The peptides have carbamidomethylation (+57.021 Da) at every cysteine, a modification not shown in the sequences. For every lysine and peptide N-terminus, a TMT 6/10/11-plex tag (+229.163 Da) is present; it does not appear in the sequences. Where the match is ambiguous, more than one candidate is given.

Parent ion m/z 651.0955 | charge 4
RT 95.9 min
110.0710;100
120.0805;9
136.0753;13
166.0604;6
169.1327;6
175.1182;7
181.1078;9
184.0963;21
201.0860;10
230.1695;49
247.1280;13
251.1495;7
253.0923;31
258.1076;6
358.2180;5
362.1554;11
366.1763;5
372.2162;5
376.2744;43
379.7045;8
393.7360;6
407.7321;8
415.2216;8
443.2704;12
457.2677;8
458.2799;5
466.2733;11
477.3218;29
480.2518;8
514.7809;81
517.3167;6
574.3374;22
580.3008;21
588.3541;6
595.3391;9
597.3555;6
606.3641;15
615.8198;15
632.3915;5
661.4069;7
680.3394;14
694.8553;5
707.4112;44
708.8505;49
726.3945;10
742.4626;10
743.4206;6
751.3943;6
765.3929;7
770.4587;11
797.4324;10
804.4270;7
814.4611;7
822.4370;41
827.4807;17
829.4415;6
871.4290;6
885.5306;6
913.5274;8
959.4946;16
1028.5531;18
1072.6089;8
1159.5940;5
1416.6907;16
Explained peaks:
m/z 110.0710: Imm-H
m/z 201.0860: internal-EA
m/z 230.1695: whole tag
m/z 251.1495: internal-IH
m/z 253.0923: internal-HD
m/z 258.1076: internal-AEG
m/z 366.1763: internal-IHD
m/z 372.2162: b(4)++
m/z 376.2744: y(1)
m/z 407.7321: b(5)++
m/z 457.2677: b(6)++
m/z 477.3218: y(2)
m/z 480.2518: y(6)++
m/z 514.7809: b(7)++
m/z 580.3008: b(8)++
m/z 588.3541: y(3)-H2O
m/z 597.3555: b(3)-NH3
m/z 606.3641: y(3)
m/z 615.8198: b(9)++
m/z 680.3394: b(10)++
m/z 707.4112: y(4)
m/z 708.8505: b(11)++
m/z 726.3945: b(4)-NH3
m/z 743.4206: b(4)
m/z 765.3929: b(12)++
m/z 797.4324: b(5)-NH3
m/z 804.4270: y(5)-H2O
m/z 814.4611: b(5)
m/z 822.4370: y(5)
m/z 885.5306: a(6)
m/z 913.5274: b(6)
m/z 959.4946: y(6)
m/z 1028.5531: b(7)
m/z 1159.5940: b(8)
m/z 1416.6907: b(11)
Putative IDs: {"ERVEAVN(+0.98)MAEGIIHDTETK": 0.98}
Modifications: deamidation on N7
Molecular formula: C105[13C]8H187N27[15N]2O38S
Error: +0.3 ppm
Explained intensity: 73%
Protein match: Stress-70 protein, mitochondrial (HSPA9, P38646)
Protein's organism: Homo sapiens
Measured neutral mass: 2600.353 Da
Residues the ladder does not order: E1-E4

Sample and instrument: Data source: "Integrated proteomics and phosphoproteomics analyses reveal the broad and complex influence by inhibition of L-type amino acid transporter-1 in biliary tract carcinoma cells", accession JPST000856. The origin of the sample is Homo sapiens. Experimental condition: strain: KKU-213; material: biliary tract cancer cells; extract: whole proteome. Proteolysis was carried out with trypsin. MS/MS acquired on Q Exactive.